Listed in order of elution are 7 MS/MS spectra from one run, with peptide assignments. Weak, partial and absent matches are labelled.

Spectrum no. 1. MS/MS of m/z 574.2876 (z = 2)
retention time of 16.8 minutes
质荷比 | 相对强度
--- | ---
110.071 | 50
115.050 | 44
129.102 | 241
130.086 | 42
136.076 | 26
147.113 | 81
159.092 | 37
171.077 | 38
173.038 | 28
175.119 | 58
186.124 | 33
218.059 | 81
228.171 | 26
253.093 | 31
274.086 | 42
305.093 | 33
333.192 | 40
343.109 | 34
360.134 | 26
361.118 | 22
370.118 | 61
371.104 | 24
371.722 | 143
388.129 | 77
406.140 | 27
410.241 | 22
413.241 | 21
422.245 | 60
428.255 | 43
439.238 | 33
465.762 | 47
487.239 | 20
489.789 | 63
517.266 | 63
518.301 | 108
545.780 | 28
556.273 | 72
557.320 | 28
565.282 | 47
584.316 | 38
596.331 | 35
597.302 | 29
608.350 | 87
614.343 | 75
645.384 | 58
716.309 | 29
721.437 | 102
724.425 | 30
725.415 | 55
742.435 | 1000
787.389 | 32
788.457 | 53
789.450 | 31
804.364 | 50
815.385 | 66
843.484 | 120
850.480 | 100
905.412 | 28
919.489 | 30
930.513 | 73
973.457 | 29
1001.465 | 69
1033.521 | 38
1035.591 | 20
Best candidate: GGCSTPGRVWK
Estimated probability: 0.99
Formula: C49H78N16O14S
Precursor error: +0.2 ppm
Protein: Large ribosomal subunit protein uL3 (rplC, B2UMU0)
Protein's organism: Akkermansia muciniphila
Measured neutral mass: 1146.561 Da
Labelled peaks: b2 (115.050), y1-H2O (129.102), y1-NH3 (130.086), y1 (147.113), imm W (159.092), b3 (218.059), b4 (305.093), y2 (333.192), y6++ (371.722), b5-H2O (388.129), b5 (406.140), y7-H2O++ (413.241), y7++ (422.245), y8++ (465.762), y9++ (517.266), y10++ (545.780), precursor-H2O++ (565.282), internal-PGRVW (596.331), y5 (645.384), b8 (716.309), y6-NH3 (725.415), y6 (742.435), a9 (787.389), b9 (815.385), y7 (843.484), y8 (930.513), b10 (1001.465), y9 (1033.521)

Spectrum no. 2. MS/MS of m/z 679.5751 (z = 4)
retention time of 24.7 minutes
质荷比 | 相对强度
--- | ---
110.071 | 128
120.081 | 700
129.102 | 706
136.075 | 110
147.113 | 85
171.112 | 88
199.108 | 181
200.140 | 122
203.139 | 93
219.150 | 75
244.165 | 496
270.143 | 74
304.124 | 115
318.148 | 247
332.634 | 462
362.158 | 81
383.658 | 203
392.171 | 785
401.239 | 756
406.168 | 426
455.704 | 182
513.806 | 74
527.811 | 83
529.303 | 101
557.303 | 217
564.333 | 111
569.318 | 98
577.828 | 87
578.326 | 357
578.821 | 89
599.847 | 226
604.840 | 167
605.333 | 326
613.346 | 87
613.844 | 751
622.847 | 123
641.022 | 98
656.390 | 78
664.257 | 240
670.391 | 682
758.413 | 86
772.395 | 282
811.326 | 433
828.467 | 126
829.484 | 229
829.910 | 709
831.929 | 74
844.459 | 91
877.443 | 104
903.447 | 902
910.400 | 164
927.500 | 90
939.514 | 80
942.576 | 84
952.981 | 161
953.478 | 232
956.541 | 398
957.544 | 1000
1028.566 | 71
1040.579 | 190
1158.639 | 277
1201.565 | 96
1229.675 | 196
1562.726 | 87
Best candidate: HSHMNGFVFN(+0.98)GQRPLDGSQPTYPK
Estimated probability: 0.90
Formula: C120H175N35O36S
Precursor error: +2.0 ppm
Protein: Sulfatase (Amuc_1074, B2UR15)
Protein's organism: Akkermansia muciniphila
Measured neutral mass: 2714.271 Da
Labelled peaks: imm H (110.071), imm F (120.081), y1-H2O (129.102), imm Y (136.075), y1 (147.113), y2 (244.165), b5++ (304.124), b6++ (332.634), b3 (362.158), b7++ (406.168), b8++ (455.704), y5 (605.333), b6 (664.257), y14++ (772.395), b7 (811.326), y15++ (829.910), y8 (877.443), y16++ (903.447), b8 (910.400), y17++ (952.981), y17++ M+1 (953.478)

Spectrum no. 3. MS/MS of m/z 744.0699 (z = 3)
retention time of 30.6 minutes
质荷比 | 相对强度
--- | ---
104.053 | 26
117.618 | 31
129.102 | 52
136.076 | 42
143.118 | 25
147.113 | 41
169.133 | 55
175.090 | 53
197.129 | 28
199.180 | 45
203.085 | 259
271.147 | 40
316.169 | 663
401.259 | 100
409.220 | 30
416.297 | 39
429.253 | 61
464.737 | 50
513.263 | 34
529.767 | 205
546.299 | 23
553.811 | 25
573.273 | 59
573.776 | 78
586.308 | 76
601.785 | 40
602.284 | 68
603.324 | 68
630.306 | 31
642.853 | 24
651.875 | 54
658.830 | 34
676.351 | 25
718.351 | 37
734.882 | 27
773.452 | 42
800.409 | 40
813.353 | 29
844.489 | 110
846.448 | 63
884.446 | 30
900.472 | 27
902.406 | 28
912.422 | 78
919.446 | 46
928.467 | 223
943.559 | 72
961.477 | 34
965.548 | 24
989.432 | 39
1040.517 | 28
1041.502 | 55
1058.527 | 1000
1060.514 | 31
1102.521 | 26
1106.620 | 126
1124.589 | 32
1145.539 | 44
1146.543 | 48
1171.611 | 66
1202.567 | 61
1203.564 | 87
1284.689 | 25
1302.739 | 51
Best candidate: C(+71.04)RELGLGQPVYVAELDLRK
Estimated probability: 0.70
Measured neutral mass: 2229.188 Da
Labelled peaks: y1-H2O (129.102), imm Y (136.076), y1 (147.113), y3 (416.297), b8++ (464.737), b9++ (513.263), y9++ (553.811), b5 (630.306), y11++ (651.875), y6 (773.452), b7 (800.409), y7 (844.489), a8 (900.472), b8 (928.467), y8 (943.559), y9 (1106.620), b10 (1124.589), y11 (1302.739)

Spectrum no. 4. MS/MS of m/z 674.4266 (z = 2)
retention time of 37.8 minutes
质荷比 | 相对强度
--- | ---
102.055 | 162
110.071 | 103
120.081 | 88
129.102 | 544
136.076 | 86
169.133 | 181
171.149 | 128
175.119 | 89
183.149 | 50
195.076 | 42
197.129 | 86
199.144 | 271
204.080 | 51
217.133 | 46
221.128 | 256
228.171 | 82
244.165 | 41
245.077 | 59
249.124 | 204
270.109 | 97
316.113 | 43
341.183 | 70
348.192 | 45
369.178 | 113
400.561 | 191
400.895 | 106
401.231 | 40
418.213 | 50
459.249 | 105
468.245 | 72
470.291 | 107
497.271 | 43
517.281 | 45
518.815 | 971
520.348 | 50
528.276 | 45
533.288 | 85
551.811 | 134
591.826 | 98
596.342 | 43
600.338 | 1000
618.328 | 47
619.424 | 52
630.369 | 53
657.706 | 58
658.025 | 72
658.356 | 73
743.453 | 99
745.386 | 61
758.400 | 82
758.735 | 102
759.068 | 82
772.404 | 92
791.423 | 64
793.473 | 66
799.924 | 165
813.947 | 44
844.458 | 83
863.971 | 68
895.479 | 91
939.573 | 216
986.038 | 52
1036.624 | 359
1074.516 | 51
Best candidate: VVIPPVLIVC(+71.04)PK
Estimated probability: 0.90
Formula: C65H114N14O14S
Precursor error: +2.0 ppm
Protein: Non-specific serine/threonine protein kinase (Amuc_1769, B2UMN1)
Protein's organism: Akkermansia muciniphila
Measured neutral mass: 1346.839 Da
Labelled peaks: y1-H2O (129.102), a2 (171.149), b2 (199.144), y2 (244.165), y3 (418.213), y8++ (470.291), y4 (517.281), y9++ (518.815), internal-PPVLI (520.348), y5 (630.369), y6 (743.453), y8 (939.573), y9 (1036.624)

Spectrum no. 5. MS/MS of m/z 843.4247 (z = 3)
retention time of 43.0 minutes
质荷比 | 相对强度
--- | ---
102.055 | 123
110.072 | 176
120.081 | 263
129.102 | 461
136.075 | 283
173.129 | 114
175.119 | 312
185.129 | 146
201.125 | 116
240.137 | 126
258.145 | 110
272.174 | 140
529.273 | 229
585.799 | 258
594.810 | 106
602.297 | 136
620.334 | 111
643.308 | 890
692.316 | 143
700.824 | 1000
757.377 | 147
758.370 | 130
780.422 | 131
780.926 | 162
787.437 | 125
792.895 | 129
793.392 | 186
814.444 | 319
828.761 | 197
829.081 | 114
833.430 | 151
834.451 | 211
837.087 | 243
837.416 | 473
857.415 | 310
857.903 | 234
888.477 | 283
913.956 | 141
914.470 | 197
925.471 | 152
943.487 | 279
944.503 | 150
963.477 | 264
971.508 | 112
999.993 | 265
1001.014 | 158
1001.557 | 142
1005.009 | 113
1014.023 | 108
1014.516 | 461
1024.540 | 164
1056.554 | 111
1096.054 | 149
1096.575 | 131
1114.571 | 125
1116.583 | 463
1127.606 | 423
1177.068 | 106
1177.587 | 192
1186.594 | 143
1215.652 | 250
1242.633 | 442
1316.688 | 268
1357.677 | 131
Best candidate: SGRIDREQVEDDLAELVTYYR selected as M+1
Estimated probability: 0.99
Formula: C108H171N31O39
Protein: Outer membrane protein assembly factor BamA (Amuc_1053, B2UQZ4)
Protein's organism: Akkermansia muciniphila
Measured neutral mass: 2527.252 Da (M+1 peak)
Labelled peaks: imm E (102.055), imm Y (136.075), internal-VT-CO (173.129), y1 (175.119), internal-LA (185.129), internal-VT (201.125), b5 (529.273), b10++ (585.799), y4 (602.297), b11++ (643.308), b12-NH3++ (692.316), b12++ (700.824), b13++ (757.377), b14++ (792.895), y13++ (793.392), y6 (814.444), precursor-H2O+++ (837.087), precursor-NH3+++ (837.416), b15++ (857.415), b16++ (913.956), y7-H2O (925.471), y7 (943.487), b17++ (963.477), y16++ (999.993), b18-H2O++ (1005.009), b18++ (1014.023), y8 (1014.516), y9 (1127.606), b20++ (1177.068), y10 (1242.633), y11 (1357.677)

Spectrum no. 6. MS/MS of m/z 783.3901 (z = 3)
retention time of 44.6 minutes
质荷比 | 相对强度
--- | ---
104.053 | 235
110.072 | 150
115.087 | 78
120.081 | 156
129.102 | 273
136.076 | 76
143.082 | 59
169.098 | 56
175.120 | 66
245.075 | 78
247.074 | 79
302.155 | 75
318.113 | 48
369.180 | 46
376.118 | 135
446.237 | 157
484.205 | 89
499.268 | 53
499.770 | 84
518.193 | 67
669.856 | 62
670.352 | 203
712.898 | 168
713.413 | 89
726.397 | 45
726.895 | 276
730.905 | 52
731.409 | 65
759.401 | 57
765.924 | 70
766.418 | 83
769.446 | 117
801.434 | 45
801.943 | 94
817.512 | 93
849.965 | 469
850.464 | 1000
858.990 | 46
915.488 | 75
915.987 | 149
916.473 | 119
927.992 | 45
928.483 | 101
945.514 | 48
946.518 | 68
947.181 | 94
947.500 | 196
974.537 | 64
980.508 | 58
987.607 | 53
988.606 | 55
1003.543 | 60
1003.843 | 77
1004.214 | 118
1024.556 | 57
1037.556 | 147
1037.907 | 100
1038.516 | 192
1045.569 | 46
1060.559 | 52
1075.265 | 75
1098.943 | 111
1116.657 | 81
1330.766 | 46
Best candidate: AAMDEMPAAEDVEAVWKKLSR selected as M+1
Estimated probability: 0.99
Formula: C101H163N27O33S2
Protein: Radical SAM domain protein (Amuc_0792, B2UQ91)
Protein's organism: Akkermansia muciniphila
Measured neutral mass: 2347.148 Da (M+1 peak)
Labelled peaks: imm M (104.053), a2 (115.087), b2 (143.082), y1 (175.120), b5 (518.193), y13++ (765.924), y14++ (801.434), y6 (817.512), y15++ (849.965), y15++ M+1 (850.464), y16++ (915.488), y16++ M+1 (915.987), y8 (987.607), y8 M+1 (988.606), y9 (1116.657), y11 (1330.766)

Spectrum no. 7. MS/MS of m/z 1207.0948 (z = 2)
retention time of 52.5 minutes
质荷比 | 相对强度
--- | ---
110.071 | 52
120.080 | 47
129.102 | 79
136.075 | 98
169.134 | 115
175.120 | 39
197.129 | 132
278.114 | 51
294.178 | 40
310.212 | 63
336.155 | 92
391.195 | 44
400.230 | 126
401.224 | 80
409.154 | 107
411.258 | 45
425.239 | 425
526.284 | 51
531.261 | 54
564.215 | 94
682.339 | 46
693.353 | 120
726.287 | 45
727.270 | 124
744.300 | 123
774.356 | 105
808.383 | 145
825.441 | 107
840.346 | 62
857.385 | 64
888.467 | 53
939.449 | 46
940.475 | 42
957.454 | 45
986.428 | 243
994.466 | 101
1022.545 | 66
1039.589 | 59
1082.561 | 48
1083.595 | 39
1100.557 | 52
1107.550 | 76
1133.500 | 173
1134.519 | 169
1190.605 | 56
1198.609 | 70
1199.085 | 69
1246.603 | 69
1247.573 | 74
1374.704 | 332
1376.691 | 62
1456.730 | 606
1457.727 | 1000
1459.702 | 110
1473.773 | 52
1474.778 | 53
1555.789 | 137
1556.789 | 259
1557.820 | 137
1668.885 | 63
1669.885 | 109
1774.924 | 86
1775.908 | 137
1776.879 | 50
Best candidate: TAYMNYIVPLLFPDNEMPAGR selected as M+1
Estimated probability: 0.99
Formula: C110H166N26O31S2
Protein: Glycosyl transferase family 2 (Amuc_0941, B2UQN8)
Protein's organism: Akkermansia muciniphila
Measured neutral mass: 2412.175 Da (M+1 peak)
Labelled peaks: imm F (120.080), imm Y (136.075), y1 (175.120), internal-IVP (310.212), b3 (336.155), internal-NYI (391.195), y4 (400.230), internal-YMN (409.154), b5-NH3 (564.215), b6-H2O (726.287), b6-NH3 (727.270), b6 (744.300), y7 (774.356), b7 (857.385), y9 (986.428), y10 (1133.500), y13 (1456.730), y13 M+1 (1457.727), y14 (1555.789), y14 M+1 (1556.789), y15 (1668.885), y15 M+1 (1669.885)

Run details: Derived from Akkermansia muciniphila ATCC BAA-835. Experimental condition: strain: MucT (ATCC BAA-835); material: cells; medium: basal medium; treatment: vehicle control; time: 12 h. Peptides were produced with trypsin as the protease. Instrument = Orbitrap Exploris 480; fragmentation = HCD.